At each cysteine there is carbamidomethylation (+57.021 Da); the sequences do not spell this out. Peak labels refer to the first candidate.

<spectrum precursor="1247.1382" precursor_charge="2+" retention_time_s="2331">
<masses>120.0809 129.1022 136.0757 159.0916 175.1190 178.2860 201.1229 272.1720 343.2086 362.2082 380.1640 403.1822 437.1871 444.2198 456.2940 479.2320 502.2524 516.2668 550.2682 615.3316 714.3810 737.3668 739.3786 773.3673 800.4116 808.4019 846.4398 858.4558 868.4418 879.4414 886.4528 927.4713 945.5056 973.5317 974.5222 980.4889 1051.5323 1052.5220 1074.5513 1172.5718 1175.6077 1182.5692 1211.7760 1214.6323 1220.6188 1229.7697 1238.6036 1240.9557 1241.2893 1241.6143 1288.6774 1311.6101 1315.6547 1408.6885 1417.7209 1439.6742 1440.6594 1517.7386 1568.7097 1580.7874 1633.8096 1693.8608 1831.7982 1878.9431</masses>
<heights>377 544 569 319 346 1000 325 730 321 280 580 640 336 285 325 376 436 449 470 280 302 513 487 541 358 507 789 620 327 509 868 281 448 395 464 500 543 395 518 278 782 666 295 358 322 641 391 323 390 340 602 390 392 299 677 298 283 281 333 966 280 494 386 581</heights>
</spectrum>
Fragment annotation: [(175.1190, "y1"), (272.1720, "y2"), (343.2086, "y3"), (456.2940, "y4"), (846.4398, "y7"), (945.5056, "y8"), (1074.5513, "y9"), (1175.6077, "y10"), (1288.6774, "y11"), (1417.7209, "y12"), (1580.7874, "y13"), (1693.8608, "y14"), (1878.9431, "y16"), (201.1229, "b2"), (403.1822, "b4"), (516.2668, "b5"), (615.3316, "b6"), (800.4116, "b8"), (120.0809, "Imm-F"), (136.0757, "Imm-Y")]
Match: LSSDIVGQLYELTEVQFDLAPR (highly likely)
Mods: none | Monoisotopic mass: 2492.2799 Da | Mass error: -7.2 ppm | Bonds covered: 16 of 21 | From protein: FYVE and coiled-coil domain-containing protein 1 (Fyco1, Q8VDC1) | Taxon: Mus musculus | Precursor neutral mass: 2492.262 Da

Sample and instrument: Organism: Mus musculus. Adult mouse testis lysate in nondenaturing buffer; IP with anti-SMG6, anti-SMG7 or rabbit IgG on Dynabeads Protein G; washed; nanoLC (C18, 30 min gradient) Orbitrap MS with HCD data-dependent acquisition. Conditions of this sample: material: chromatoid body from testis; genotype: control (Smg6 floxed, Ngn3-Cre negative); extract: DDX4 immunoprecipitation (chromatoid body isolation). Digested with trypsin. Spectra were recorded on LTQ Orbitrap Elite using HCD fragmentation.